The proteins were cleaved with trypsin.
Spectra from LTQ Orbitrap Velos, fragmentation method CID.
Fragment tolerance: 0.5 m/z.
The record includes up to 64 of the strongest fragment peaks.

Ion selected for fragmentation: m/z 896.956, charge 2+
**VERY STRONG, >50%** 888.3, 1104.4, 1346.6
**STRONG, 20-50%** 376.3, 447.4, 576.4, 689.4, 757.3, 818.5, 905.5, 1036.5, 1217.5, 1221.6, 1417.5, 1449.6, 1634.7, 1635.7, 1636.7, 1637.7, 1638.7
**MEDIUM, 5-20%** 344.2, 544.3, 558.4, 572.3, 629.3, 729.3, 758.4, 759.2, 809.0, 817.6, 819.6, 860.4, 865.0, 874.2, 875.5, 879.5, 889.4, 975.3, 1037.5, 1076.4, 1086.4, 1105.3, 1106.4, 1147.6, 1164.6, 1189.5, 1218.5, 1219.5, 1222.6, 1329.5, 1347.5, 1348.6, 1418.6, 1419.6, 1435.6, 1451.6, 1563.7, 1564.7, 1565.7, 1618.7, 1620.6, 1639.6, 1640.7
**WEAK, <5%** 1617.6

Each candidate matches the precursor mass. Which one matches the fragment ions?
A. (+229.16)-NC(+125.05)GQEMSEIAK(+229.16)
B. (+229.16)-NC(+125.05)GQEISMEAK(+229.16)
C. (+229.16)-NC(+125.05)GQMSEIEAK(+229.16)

The peptide is (+229.16)-NC(+125.05)GQMSEIEAK(+229.16) (C).

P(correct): 0.99
Interpreted peaks:
- 376.3: y1
- 447.4: y2
- 576.4: y3
- 689.4: y4
- 818.5: y5
- 905.5: y6
- 1036.5: y7
- 1164.6: y8
- 1221.6: y9
- 1449.6: y10
- 344.2: b1
- 572.3: b2
- 629.3: b3
- 757.3: b4
- 975.3: b6
- 1104.4: b7
- 1217.5: b8
- 1346.6: b9
- 1417.5: b10
- 558.4: y3-H2O
- 1147.6: y8-NH3
- 1086.4: b7-H2O
- 1329.5: b9-NH3
- 544.3: a2
- 729.3: a4
- 860.4: a5
- 1076.4: a7
- 1189.5: a8
- 758.4: b4 isotope
- 819.6: y5 isotope
- 1037.5: y7 isotope
- 1105.3: b7 isotope
- 1218.5: b8 isotope
- 1222.6: y9 isotope
- 1347.5: b9 isotope
- 1418.6: b10 isotope